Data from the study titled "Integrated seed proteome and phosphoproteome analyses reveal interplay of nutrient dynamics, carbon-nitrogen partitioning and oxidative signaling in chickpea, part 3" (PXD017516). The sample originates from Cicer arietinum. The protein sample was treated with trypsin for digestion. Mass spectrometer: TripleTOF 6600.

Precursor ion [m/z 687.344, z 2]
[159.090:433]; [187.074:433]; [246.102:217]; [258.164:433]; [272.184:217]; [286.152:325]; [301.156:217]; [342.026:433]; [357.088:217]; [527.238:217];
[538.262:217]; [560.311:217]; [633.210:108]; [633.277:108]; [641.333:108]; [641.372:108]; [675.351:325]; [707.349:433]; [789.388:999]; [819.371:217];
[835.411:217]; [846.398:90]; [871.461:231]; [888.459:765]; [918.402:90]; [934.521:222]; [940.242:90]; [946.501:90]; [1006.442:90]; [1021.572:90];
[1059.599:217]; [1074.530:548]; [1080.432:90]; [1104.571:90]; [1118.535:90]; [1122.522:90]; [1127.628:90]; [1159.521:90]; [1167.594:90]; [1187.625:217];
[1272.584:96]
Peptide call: GEIWVNDQSIGR [99%]
Molecular formula: C59H92N18O20
Monoisotopic mass: 1372.6735 Da
Matched intensity: 41%
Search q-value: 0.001
Taxon: Cicer arietinum
Neutral mass: 1372.673 Da
Labelled peaks: 159.090 is Imm-W | 187.074 is b2 | 560.311 is y5 | 675.351 is y6 | 789.388 is y7 | 888.459 is y8 | 1074.530 is y9 | 1187.625 is y10